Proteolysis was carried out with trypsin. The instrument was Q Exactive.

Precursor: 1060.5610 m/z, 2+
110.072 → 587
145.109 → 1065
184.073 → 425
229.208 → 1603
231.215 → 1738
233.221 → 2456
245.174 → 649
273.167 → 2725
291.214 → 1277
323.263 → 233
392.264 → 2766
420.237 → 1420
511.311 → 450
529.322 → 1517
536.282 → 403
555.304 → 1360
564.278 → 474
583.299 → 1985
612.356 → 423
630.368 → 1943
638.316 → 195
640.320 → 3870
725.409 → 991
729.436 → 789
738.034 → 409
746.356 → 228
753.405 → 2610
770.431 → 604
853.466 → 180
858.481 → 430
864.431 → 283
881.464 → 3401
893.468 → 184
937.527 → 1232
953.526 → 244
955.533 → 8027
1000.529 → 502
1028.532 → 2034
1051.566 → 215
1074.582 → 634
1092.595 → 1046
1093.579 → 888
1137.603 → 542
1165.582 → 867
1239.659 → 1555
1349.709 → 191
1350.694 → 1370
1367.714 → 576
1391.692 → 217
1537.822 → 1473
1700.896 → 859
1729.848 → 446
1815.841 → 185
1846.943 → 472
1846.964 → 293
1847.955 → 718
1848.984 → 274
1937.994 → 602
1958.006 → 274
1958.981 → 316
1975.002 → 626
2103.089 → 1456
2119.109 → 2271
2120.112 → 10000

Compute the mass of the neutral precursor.
It is 2119.107 Da, since (m/z − 1.00728) × 2 gives that value.

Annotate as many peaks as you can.
291.214 is y1; 392.264 is y2; 529.322 is y3; 630.368 is y4; 729.436 is y5; 858.481 is y6; 955.533 is y7; 1092.595 is y8; 1239.659 is y9; 1367.714 is y10; 1537.822 is y12; 1700.896 is y13; 1847.955 is y14; 273.167 is b1; 420.237 is b2; 583.299 is b3; 640.320 is b4; 753.405 is b5; 881.464 is b6; 1028.532 is b7; 1165.582 is b8; 1391.692 is b10; 511.311 is y3-H2O; 612.356 is y4-H2O; 937.527 is y7-H2O; 1074.582 is y8-H2O; 1349.709 is y10-H2O; 1350.694 is y10-NH3; 864.431 is b6-NH3; 245.174 is a1; 555.304 is a3; 725.409 is a5; 853.466 is a6; 1137.603 is a8; 1051.566 is prec-H2O²⁺; 2120.112 is prec; 564.278 is internal PEVTH; 110.072 is imm. H; 145.109 is cleaved tag

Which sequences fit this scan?
[+144.1021]-QFYGIQFHPEVTHTK[+144.1021]
Estimated confidence: 99%

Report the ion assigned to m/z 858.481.
m/z 858.481 represents y6, namely the last 6 residues (EVTHTK), charge 1+.